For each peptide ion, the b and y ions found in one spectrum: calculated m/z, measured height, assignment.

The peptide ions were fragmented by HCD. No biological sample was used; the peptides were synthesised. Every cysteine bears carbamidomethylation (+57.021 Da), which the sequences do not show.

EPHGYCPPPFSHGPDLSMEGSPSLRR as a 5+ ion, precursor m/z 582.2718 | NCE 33
175.12 = 19 [y1]
227.10 = 5 [b2]
314.70 = 8 [y5++]
344.85 = 1 [y9+++]
358.21 = 3 [y6++]
372.64 = 13 [b6++]
386.72 = 26 [y7++]
421.17 = 26 [b7++]
451.25 = 15 [y8++]
482.25 = 4 [y13+++]
501.25 = 2 [y14+++]
516.77 = 15 [y9++]
546.94 = 26 [y15+++]
560.28 = 20 [y10++]
575.95 = 19 [y16+++]
584.25 = 15 [b5]
616.82 = 33 [y11++]
624.97 = 20 [y17+++]
657.32 = 100 [y18+++]
674.34 = 7 [y12++]
689.67 = 98 [y19+++]
722.02 = 15 [y20+++]
722.86 = 27 [y13++]
744.28 = 31 [b6]
751.38 = 62 [y14++]
772.44 = 5 [y7]
819.90 = 16 [y15++]
863.42 = 24 [y16++]
936.95 = 9 [y17++]
985.48 = 12 [y18++]
1034.01 = 2 [y19++]
1232.64 = 1 [y11]

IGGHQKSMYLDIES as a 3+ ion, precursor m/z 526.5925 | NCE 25
106.05 = 34 [y1]
171.11 = 1 [b2]
228.13 = 2 [b3]
235.09 = 5 [y2]
354.69 = 2 [b7++]
365.19 = 2 [b4]
493.25 = 2 [b5]
501.74 = 7 [b9++]
558.29 = 13 [b10++]
576.29 = 2 [y5]
607.29 = 6 [y10++]
615.80 = 100 [b11++]
672.34 = 42 [b12++]
708.38 = 2 [b7]
736.86 = 20 [b13++]
1002.48 = 4 [b9]
1230.59 = 5 [b11]

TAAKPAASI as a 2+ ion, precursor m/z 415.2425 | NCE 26
132.10 = 48 [y1]
173.09 = 67 [b2]
219.13 = 54 [y2]
244.13 = 6 [b3]
270.66 = 1 [b6++]
290.17 = 2 [y3]
306.18 = 4 [b7++]
349.70 = 8 [b8++]
361.21 = 1 [y4]
364.72 = 1 [y8++]
372.22 = 4 [b4]
458.26 = 41 [y5]
469.28 = 1 [b5]
540.31 = 6 [b6]
586.36 = 13 [y6]
611.35 = 44 [b7]
657.39 = 100 [y7]
698.38 = 48 [b8]
728.43 = 19 [y8]

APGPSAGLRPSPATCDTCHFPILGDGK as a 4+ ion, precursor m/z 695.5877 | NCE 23
147.11 = 8 [y1]
169.10 = 36 [b2]
204.13 = 36 [y2]
226.12 = 12 [b3]
376.18 = 8 [y4]
404.23 = 3 [b9++]
410.20 = 3 [b5]
489.27 = 8 [y5]
492.27 = 10 [y9++]
496.27 = 4 [b11++]
622.81 = 19 [y11++]
645.29 = 36 [b19+++]
680.32 = 38 [y12++]
694.32 = 48 [b20+++]
699.40 = 53 [y7]
764.36 = 5 [b22+++]
767.04 = 19 [y21+++]
768.37 = 18 [b16++]
790.72 = 11 [y22+++]
819.73 = 17 [y23+++]
821.06 = 4 [b24+++]
846.47 = 12 [y8]
852.08 = 25 [y24+++]
859.41 = 26 [b25+++]
871.08 = 100 [y25+++]
903.44 = 8 [y26+++]

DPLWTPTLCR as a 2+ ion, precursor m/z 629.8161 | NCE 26
175.12 = 1 [y1]
213.09 = 16 [b2]
323.67 = 1 [y5++]
326.17 = 52 [b3]
335.15 = 1 [y2]
467.23 = 3 [y7++]
512.25 = 25 [b4]
523.78 = 1 [y8++]
549.28 = 1 [y4]
572.30 = 6 [y9++]
613.30 = 24 [b5]
646.33 = 79 [y5]
747.38 = 100 [y6]
933.46 = 69 [y7]
1046.55 = 11 [y8]

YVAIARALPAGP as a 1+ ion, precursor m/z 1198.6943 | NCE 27
334.18 = 26 [b3]
341.18 = 100 [y4]
447.26 = 28 [b4]
454.27 = 27 [y5]
518.30 = 35 [b5]
674.40 = 89 [b6]
745.44 = 40 [b7]
858.52 = 100 [b8]
1083.63 = 62 [b11]

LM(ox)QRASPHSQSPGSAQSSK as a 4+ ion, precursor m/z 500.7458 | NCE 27
147.11 = 5 [y1]
260.64 = 5 [y5++]
321.18 = 21 [y3]
381.19 = 43 [y8++]
384.86 = 6 [b10+++]
413.87 = 31 [b11+++]
446.22 = 7 [b12+++]
449.24 = 26 [y4]
465.23 = 9 [b13+++]
469.24 = 10 [b8++]
494.24 = 7 [b14+++]
520.27 = 29 [y5]
576.78 = 21 [b10++]
580.62 = 8 [y17+++]
607.30 = 28 [y6]
620.30 = 100 [b11++]
629.63 = 17 [y18+++]
664.33 = 42 [y7]
697.34 = 45 [b13++]
740.85 = 8 [b14++]
761.38 = 29 [y8]
776.37 = 8 [b15++]

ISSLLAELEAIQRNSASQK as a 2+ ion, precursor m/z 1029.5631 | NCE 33
147.11 = 17 [y1]
201.12 = 18 [b2]
275.17 = 18 [y2]
288.16 = 53 [b3]
362.20 = 47 [y3]
401.24 = 84 [b4]
433.24 = 16 [y4]
514.32 = 17 [b5]
520.27 = 17 [y5]
551.80 = 1 [y10++]
585.36 = 18 [b6]
616.32 = 3 [y11++]
634.32 = 17 [y6]
672.87 = 9 [y12++]
714.40 = 39 [b7]
737.39 = 16 [y13++]
772.90 = 37 [y14++]
790.42 = 40 [y7]
813.45 = 3 [b15++]
827.49 = 19 [b8]
829.45 = 36 [y15++]
885.99 = 21 [y16++]
892.48 = 2 [b17++]
918.48 = 72 [y8]
929.51 = 37 [y17++]
956.51 = 16 [b18++]
956.53 = 16 [b9]
973.02 = 28 [y18++]
1027.57 = 16 [b10]
1031.56 = 56 [y9]
1102.60 = 100 [y10]
1140.65 = 5 [b11]
1231.64 = 98 [y11]
1344.72 = 75 [y12]
1424.81 = 11 [b13]
1473.77 = 53 [y13]
1538.85 = 6 [b14]
1544.80 = 67 [y14]
1625.89 = 5 [b15]
1657.89 = 16 [y15]
1696.92 = 14 [b16]
1783.95 = 5 [b17]

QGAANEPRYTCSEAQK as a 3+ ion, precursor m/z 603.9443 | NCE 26
147.11 = 5 [y1]
186.09 = 6 [b2]
257.12 = 5 [b3]
275.17 = 2 [y2]
328.16 = 1 [b4]
346.21 = 4 [y3]
361.66 = 1 [y6++]
412.18 = 2 [y7++]
475.25 = 1 [y4]
562.28 = 6 [y5]
571.77 = 4 [y9++]
620.29 = 100 [y10++]
684.81 = 35 [y11++]
722.31 = 6 [y6]
732.81 = 4 [b13++]
741.84 = 54 [y12++]
768.33 = 1 [b14++]
777.35 = 22 [y13++]
812.87 = 17 [y14++]
823.36 = 8 [y7]
832.36 = 1 [b15++]
841.38 = 19 [y15++]

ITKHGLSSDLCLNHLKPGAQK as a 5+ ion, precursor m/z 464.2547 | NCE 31
147.11 = 65 [y1]
215.14 = 18 [b2]
250.65 = 24 [y5++]
269.16 = 8 [b5++]
275.17 = 7 [y2]
293.51 = 5 [y8+++]
314.69 = 3 [y6++]
343.23 = 4 [b3]
346.21 = 6 [y3]
369.22 = 6 [b7++]
369.22 = 6 [y10+++]
371.23 = 16 [y7++]
403.23 = 15 [y4]
412.73 = 5 [b8++]
422.56 = 14 [y11+++]
439.76 = 37 [y8++]
460.26 = 22 [y12+++]
470.25 = 75 [b9++]
496.79 = 32 [y9++]
500.28 = 100 [y5]
526.79 = 25 [b10++]
527.61 = 7 [y14+++]
537.31 = 24 [b5]
553.33 = 50 [y10++]
556.62 = 7 [y15+++]
594.32 = 5 [y16+++]
606.81 = 7 [b11++]
628.38 = 32 [y6]
633.34 = 100 [y11++]
659.01 = 10 [y18+++]
663.35 = 7 [b12++]
689.88 = 38 [y12++]
720.37 = 7 [b13++]
741.46 = 16 [y7]
747.40 = 26 [y13++]
790.91 = 10 [y14++]
834.43 = 12 [y15++]
878.52 = 11 [y8]
939.49 = 13 [b9]
992.56 = 7 [y9]

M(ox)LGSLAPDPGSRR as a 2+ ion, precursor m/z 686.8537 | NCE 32
175.12 = 14 [y1]
261.13 = 8 [b2]
318.15 = 3 [b3]
392.71 = 2 [y7++]
405.18 = 4 [b4]
428.23 = 1 [y8++]
484.77 = 1 [y9++]
518.26 = 4 [b5]
528.28 = 1 [y10++]
556.79 = 2 [y11++]
572.33 = 100 [y5]
589.30 = 11 [b6]
686.35 = 44 [b7]
687.35 = 82 [y6]
784.41 = 5 [y7]
801.38 = 11 [b8]
855.44 = 3 [y8]
968.53 = 1 [y9]
1055.56 = 1 [y10]
1112.58 = 2 [y11]
1198.59 = 1 [b12]

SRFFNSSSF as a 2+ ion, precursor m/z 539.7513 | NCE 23
166.09 = 88 [y1]
244.14 = 6 [b2]
253.12 = 77 [y2]
326.66 = 2 [b5++]
340.15 = 8 [y3]
370.18 = 6 [b6++]
391.21 = 3 [b3]
413.70 = 4 [b7++]
427.18 = 5 [y4]
457.21 = 5 [b8++]
538.28 = 12 [b4]
541.23 = 4 [y5]
652.32 = 23 [b5]
688.29 = 1 [y6]
739.35 = 36 [b6]
826.38 = 90 [b7]
835.36 = 5 [y7]
913.42 = 100 [b8]

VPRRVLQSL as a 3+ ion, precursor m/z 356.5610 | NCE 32
132.10 = 47 [y1]
197.13 = 2 [b2]
219.13 = 17 [y2]
255.17 = 40 [b4++]
304.70 = 25 [b5++]
353.23 = 19 [b3]
361.25 = 57 [b6++]
425.27 = 100 [b7++]
460.28 = 21 [y4]
468.79 = 26 [b8++]
484.80 = 8 [y8++]
509.33 = 4 [b4]
608.40 = 4 [b5]
721.48 = 8 [b6]